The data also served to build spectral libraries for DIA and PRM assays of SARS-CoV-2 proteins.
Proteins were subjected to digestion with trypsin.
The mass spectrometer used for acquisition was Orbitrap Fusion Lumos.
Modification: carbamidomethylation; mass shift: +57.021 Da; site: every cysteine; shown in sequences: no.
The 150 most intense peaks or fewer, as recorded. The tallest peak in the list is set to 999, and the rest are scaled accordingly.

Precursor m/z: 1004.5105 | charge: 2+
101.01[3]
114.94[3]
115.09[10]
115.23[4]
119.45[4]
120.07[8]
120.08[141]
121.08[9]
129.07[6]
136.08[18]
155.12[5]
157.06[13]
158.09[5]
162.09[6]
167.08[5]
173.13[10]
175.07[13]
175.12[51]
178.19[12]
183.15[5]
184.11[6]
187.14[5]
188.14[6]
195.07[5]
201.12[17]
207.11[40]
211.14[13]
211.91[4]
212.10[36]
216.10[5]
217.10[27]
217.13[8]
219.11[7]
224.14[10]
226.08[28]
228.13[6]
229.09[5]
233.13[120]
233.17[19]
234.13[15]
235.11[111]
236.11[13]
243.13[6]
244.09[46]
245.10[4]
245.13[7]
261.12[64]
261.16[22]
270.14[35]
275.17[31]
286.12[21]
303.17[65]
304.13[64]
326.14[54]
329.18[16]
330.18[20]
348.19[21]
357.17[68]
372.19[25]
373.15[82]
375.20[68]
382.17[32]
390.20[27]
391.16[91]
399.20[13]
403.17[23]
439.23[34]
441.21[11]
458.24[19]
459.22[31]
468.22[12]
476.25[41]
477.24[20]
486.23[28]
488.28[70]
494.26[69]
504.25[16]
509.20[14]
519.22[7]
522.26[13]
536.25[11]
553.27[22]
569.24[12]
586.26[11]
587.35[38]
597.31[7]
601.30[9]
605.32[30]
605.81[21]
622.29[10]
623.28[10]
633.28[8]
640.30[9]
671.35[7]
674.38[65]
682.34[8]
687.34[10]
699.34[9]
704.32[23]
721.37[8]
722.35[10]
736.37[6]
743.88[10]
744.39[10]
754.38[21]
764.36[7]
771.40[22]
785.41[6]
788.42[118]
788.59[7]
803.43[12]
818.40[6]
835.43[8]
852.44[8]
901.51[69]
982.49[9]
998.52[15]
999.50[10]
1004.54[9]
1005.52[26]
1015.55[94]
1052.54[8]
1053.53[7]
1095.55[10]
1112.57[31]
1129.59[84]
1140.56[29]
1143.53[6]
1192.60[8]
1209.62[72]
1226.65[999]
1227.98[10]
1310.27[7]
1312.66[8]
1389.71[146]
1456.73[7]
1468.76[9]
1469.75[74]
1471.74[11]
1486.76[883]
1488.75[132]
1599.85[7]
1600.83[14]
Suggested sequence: FSSSLPYPNNLNSVLAER, 99%
Modified residues: none | Calculated mass: 2007.0062 Da | Matched intensity: 73% | Backbone bonds with an ion: 14 of 17 | Order not fixed by the main ion series: F1-S2, A16-E17
Identified fragments:
120.08,immonium F
121.08,immonium F isotope
136.08,immonium Y
157.06,internal-SS-18
158.09,y1-17
173.13,internal-SL-28
175.07,internal-SS
175.12,y1
183.15,internal-LP-28
184.11,internal-PN-28
201.12,internal-SL
207.11,a2
211.14,internal-LP
212.10,internal-PN
217.10,b2-18
228.13,internal-NL
229.09,internal-NN
233.13,internal-PY-28
234.13,internal-PY-28 isotope
235.11,b2
236.11,b2 isotope
261.12,internal-PY
304.13,b3-18
326.14,internal-PNN
375.20,y3
391.16,b4-18
439.23,internal-PNNL
488.28,y4
494.26,a5
504.25,b5-18
522.26,b5
553.27,internal-PNNLN
586.26,internal-PYPNN
587.35,y5
640.30,internal-PNNLNS
674.38,y6
699.34,internal-PYPNNL
743.88,y13^2
764.36,b7-18
771.40,y7-17
788.42,y7
835.43,y15-17^2
901.51,y8
998.52,y9-17
1015.55,y9
1112.57,y10-17
1129.59,y10
1209.62,y11-17
1226.65,y11
1389.71,y12
1468.76,y13-18
1469.75,y13-17
1486.76,y13
1599.85,y14